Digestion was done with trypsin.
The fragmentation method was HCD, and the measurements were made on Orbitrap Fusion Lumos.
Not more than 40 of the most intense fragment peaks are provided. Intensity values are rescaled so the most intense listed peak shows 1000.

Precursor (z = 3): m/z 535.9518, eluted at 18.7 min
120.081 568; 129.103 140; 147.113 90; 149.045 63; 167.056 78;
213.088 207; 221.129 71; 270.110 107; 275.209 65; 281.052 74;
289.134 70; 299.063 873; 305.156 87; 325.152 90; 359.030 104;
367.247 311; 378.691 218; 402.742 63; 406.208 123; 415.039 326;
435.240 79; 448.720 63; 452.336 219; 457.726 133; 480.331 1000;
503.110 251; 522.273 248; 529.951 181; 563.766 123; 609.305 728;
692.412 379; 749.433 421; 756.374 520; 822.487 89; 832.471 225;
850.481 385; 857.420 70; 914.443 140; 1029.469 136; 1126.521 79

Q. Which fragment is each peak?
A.
y1	147.113
y2	275.209
y3	435.240
y4	522.273
y5	609.305
y5 2+	305.156
y6	756.374
y6 2+	378.691
y7	857.420
y8	914.443
y8 2+	457.726
y9	1029.469
y10	1126.521
y10 2+	563.766
b3	367.247
b4	480.331
b6	692.412
b7	749.433
b8	850.481
y1-H2O	129.103
y8-H2O 2+	448.720
b8-H2O	832.471
a4	452.336
a8	822.487
precursor-H2O 3+	529.951
internal-PD	213.088
internal-PDG	270.110
internal-C(cam)K	289.134
immonium F	120.081

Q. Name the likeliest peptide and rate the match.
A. RPLLPDGTFSSC(cam)KK - 99%